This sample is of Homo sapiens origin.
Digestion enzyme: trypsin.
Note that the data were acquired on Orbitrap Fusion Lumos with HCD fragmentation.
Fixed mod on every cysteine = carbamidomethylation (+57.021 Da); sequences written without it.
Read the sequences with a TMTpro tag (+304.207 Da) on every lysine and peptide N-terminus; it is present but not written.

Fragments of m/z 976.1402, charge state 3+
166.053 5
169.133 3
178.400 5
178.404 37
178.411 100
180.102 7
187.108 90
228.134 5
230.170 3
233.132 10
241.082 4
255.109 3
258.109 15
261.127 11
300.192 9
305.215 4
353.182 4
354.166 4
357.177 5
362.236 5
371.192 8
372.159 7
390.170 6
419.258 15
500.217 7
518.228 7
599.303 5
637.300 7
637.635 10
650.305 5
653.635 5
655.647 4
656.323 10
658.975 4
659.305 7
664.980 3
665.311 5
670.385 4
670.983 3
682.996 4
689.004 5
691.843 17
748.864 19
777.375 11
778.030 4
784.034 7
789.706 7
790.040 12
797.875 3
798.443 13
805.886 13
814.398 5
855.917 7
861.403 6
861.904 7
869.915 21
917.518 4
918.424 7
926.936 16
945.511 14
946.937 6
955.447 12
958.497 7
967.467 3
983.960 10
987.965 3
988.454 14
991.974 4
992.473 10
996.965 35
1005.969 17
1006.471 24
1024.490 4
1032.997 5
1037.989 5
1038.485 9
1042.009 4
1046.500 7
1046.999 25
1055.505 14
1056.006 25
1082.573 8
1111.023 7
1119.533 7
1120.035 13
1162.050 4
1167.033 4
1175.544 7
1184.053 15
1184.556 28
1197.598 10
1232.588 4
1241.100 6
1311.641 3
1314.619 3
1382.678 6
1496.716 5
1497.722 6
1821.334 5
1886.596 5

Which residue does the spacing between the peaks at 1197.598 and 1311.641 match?
They sit 114.043 apart, and that matches asparagine (N) (residue mass 114.043).

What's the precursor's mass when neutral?
The expression (m/z − 1.00728) × 3 evaluates to 2925.399 Da.

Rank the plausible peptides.
GGPPGQFHDNANGGQNGTVQEIM(+15.99)IPA [99%]

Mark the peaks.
{"y2": 187.108, "b18-H2O^2+": 996.965, "b21^2+ isotope": 1184.556, "b19^2+ isotope": 1056.006, "b19-NH3^2+": 1046.999, "b18^2+ isotope": 1006.471, "b15^2+": 869.915, "b12^2+": 748.864, "b11^2+": 691.843, "b18^2+": 1005.969, "b16^2+": 926.936, "b2": 419.258, "b21^2+": 1184.053, "int QE": 258.109, "b7": 945.511, "b19^2+": 1055.505, "b6": 798.443, "b20^2+ isotope": 1120.035, "b14^2+": 805.886, "b17^2+": 955.447, "int IM(+15.99)": 261.127, "b13^2+": 777.375, "b10^2+": 656.323, "int IM(+15.99)-CO": 233.132, "b9": 1197.598, "y3": 300.192, "int QEI": 371.192, "b8": 1082.573, "b21-NH3^2+": 1175.544, "int QEIM(+15.99)": 518.228, "b20-NH3^2+": 1111.023, "b15-NH3^2+ isotope": 861.904, "b16-NH3^2+": 918.424, "b19-H2O^2+": 1046.500, "b20^2+": 1119.533, "int EIM(+15.99)-H2O": 372.159, "b12 isotope": 1497.722, "b17-NH3^2+": 946.937, "int EIM(+15.99)": 390.170, "b11": 1382.678, "b15-NH3^2+": 861.403, "b9^2+": 599.303, "b1": 362.236, "int VQE": 357.177, "b12": 1496.716, "int VQ": 228.134, "a7": 917.518, "int QEI-H2O": 353.182, "b5": 670.385, "cleaved tag": 305.215, "b10": 1311.641}

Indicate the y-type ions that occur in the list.
y2 and y3.

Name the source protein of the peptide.
Far upstream element-binding protein 2 (KHSRP, Q92945), residues 217 to 242.

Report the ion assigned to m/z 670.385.
What appears at m/z 670.385 is b5, namely the first 5 residues (GGPPG), charge 1+.

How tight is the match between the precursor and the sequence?
We calculate m/z 976.1406, so the error is -0.4 ppm.